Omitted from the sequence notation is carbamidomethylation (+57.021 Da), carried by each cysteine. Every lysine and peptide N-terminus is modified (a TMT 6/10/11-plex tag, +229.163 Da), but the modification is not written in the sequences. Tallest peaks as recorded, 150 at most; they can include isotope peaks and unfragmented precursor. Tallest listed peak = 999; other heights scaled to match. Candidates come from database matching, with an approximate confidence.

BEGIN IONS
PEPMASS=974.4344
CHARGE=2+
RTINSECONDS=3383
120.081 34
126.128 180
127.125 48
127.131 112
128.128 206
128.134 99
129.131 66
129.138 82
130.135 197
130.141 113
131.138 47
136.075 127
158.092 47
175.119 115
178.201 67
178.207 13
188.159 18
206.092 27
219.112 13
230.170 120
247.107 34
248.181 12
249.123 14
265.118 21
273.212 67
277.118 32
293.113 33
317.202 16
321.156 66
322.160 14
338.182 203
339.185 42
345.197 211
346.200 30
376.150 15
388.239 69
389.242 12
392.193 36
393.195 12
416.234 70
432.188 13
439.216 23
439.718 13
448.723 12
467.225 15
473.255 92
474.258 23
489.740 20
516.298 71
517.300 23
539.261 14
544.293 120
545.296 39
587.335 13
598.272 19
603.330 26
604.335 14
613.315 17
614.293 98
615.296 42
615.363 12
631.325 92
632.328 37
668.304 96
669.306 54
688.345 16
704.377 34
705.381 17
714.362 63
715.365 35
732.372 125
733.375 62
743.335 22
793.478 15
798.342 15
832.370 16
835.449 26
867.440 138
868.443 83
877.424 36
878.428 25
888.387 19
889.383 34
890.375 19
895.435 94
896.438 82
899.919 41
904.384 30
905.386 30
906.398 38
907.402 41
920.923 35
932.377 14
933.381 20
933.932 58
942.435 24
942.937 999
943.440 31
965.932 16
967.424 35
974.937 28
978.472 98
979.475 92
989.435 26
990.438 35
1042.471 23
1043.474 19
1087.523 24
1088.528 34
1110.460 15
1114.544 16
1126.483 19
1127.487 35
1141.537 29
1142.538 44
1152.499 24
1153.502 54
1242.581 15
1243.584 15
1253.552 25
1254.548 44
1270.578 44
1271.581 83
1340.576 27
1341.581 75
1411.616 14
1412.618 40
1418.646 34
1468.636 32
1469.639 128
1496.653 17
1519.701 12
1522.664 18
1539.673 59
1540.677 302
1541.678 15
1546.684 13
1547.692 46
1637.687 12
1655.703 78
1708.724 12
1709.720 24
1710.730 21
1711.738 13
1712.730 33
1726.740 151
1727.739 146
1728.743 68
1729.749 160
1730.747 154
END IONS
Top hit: DAGASTYM[Oxidation]YEFEYR - 99%
Molecular formula: C84[13C]4H123N18[15N]O29S | Share of listed intensity explained: 52% | Cleavages seen: 13 of 13 | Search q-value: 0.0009 | Source protein: Carboxylesterase 1D (Ces1d, Q8VCT4) | Position in protein: 437-450 | Stretches of unproven order: none
Annotated peaks:
120.08: immonium F
126.13: reporter ion
127.13: reporter ion
127.13: reporter ion
128.13: reporter ion
128.13: reporter ion
129.13: reporter ion
129.14: reporter ion
130.14: reporter ion
130.14: reporter ion
131.14: reporter ion
136.08: immonium Y
158.09: y1-17
175.12: y1
230.17: intact tag
317.20: a1
321.16: y2-17
322.16: y2-17 13C
338.18: y2
339.19: y2 13C
345.20: b1
346.20: b1 13C
388.24: a2
389.24: a2 13C
416.23: b2
467.23: y3
473.26: b3
474.26: b3 13C
516.30: a4
517.30: a4 13C
544.29: b4
545.30: b4 13C
603.33: a5
604.34: a5 13C
613.32: b5-18
614.29: y4
615.30: y4 13C
631.33: b5
632.33: b5 13C
704.38: a6
705.38: a6 13C
714.36: b6-18
715.37: b6-18 13C
732.37: b6
733.38: b6 13C
743.34: y5
867.44: a7
868.44: a7 13C
877.42: b7-18
878.43: b7-18 13C
888.39: y6-18
895.44: b7
896.44: b7 13C
906.40: y6
907.40: y6 13C
942.44: precursor-64^2
978.47: b8-64
979.48: b8-64 13C
989.44: y7-64
1042.47: b8
1043.47: b8 13C
1141.54: b9-64
1152.50: y8-64
1253.55: y9-64
1270.58: b10-64
1340.58: y10-64
1411.62: y11-64
1468.64: y12-64
1539.67: y13-64
1546.68: b12-64

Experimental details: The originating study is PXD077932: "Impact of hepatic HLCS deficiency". Sample species: Mus musculus. Digestion was done with trypsin. Tandem mass spectra were obtained on Orbitrap Fusion Lumos by means of HCD fragmentation.